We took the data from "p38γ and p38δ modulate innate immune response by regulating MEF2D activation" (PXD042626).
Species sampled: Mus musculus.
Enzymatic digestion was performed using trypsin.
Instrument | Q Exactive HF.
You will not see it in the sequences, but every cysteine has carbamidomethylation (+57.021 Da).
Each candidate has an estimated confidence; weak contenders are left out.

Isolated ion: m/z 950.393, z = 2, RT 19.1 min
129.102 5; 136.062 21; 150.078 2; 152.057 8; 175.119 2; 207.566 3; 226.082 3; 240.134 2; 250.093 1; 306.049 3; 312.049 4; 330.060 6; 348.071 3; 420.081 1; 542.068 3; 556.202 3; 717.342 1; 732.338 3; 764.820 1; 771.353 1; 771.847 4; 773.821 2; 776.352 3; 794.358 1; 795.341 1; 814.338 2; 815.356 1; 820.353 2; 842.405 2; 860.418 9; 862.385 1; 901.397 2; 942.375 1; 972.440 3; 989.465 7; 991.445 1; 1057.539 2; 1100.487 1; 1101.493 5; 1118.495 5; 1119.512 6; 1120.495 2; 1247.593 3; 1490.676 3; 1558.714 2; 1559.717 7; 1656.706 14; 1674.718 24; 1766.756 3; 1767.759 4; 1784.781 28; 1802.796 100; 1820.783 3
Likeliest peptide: GADS[+79.9663]GGEKEEGANREGEK
Est. probability: 90%
Chemical formula: C70H115N24O36P | Calculated monoisotopic mass: 1898.7643 Da | From protein: Protein PBDC1 (Pbdc1, Q9D0B6) | Residues: 181-198 | Observed mass: 1898.771 Da | Stretches of unproven order: G1-D3, S4-K8, G11-K18
Peak identities:
mz,ion
129.102,y1-18
226.082,b3-18
556.202,b7-98
842.405,y8-18
860.418,y8
901.397,precursor-98(2+)
942.375,b10-98
972.440,y9-17
989.465,y9
1100.487,y10-18
1101.493,y10-17
1118.495,y10
1558.714,y15-98
1656.706,y15